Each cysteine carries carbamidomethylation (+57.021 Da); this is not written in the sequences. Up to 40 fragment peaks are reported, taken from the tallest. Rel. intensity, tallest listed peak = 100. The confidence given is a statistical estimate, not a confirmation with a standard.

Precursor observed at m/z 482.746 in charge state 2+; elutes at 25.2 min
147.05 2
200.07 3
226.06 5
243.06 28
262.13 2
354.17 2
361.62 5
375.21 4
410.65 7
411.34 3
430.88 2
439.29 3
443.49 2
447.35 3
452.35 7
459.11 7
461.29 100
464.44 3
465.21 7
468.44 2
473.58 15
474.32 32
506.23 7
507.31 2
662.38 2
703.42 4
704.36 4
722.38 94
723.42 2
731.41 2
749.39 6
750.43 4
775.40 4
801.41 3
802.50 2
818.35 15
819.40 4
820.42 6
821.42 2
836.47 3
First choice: [Carbamyl]-TASRPFDK (probable)
Backbone bonds with an ion: 6 of 7
Fragment assignments:
y1+	147.05
y2+	262.13
y4+	506.23
y5+	662.38
y6+	749.39
y6++	375.21
y7+	820.42
b4+	459.11
b6+	703.42
b7+	818.35
y6-H2O+	731.41
b7-NH3+	801.41
parent-H2O++	473.58
y4+ isotope	507.31
y6+ isotope	750.43
b7+ isotope	819.40
y7+ isotope	821.42

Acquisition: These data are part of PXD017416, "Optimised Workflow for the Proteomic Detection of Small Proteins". Taxon: Bacillus subtilis subsp. subtilis str. 168. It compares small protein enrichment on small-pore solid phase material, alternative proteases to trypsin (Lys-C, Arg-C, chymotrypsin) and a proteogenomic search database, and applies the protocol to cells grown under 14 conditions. Experimental condition: strain: 168 trp+; material: cells; extract: Lys-C digest; method: LTQ Orbitrap Elite, CID. Proteolysis was carried out with trypsin. The data were collected using CID fragmentation. Fragments were measured at unit resolution, so match them within 0.5 m/z.